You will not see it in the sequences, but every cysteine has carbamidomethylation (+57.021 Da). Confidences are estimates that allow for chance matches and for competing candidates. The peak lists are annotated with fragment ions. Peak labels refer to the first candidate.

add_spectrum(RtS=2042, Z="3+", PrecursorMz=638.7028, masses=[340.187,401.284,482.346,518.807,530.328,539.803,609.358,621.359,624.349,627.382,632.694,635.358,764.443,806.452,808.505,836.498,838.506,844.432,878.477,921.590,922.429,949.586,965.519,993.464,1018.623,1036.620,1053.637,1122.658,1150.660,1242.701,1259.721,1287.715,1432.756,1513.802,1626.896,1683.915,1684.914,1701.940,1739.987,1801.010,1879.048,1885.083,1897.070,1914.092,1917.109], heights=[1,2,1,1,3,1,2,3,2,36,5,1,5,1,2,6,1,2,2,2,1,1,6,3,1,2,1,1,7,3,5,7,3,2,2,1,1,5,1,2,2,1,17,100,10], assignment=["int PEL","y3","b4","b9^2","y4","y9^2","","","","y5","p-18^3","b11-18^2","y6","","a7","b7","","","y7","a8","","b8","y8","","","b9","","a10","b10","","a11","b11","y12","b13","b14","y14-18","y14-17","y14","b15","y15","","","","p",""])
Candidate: LVLRPQEISNHPELIR
Confidence: 99%
Chemical formula: C85H144N26O24 | Theoretical neutral mass: 1913.0847 Da | Mass error: +1.0 ppm | Intensity explained: 81% | Backbone bonds with an ion: 12 of 15 | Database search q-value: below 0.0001 | Protein's organism: Caulobacter vibrioides

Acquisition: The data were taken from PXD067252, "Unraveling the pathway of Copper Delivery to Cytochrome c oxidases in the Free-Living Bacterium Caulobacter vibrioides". Species: Caulobacter vibrioides NA1000. The sample: strain: NA1000; material: whole cells. Enzyme: trypsin. MS instrument: timsTOF Pro.